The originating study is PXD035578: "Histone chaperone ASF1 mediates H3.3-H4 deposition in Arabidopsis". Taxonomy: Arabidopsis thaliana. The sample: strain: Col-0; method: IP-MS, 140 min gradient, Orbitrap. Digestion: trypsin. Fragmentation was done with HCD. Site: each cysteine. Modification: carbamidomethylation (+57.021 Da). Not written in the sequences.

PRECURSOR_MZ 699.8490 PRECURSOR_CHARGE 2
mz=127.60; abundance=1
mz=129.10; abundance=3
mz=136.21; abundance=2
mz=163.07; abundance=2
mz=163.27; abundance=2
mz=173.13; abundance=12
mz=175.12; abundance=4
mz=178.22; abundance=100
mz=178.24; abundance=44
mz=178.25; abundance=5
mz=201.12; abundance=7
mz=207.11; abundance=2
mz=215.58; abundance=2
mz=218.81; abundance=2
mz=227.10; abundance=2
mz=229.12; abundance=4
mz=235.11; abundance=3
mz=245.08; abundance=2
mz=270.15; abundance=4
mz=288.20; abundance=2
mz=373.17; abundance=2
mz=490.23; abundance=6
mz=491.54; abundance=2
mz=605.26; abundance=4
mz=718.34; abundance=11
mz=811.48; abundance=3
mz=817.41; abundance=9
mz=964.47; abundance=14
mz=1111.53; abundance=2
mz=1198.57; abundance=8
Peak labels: a2 173.13; y1 175.12; b2 201.12; b3-H2O 270.15; y4 490.23; y5 605.26; y6 718.34; y7 817.41; y8 964.47; y9 1111.53; y10 1198.57
Rank 1: SLSFFVLDEADR (confidence 99%)
Mods: none
Monoisotopic mass: 1397.6827 Da
Precursor mass error: +0.5 ppm
Backbone bonds with an ion: 8 of 11
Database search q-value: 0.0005
Precursor neutral mass: 1397.683 Da
Specificity: one end was not made by the enzyme
Residues whose order the peaks leave open: S1-L2, E9-D11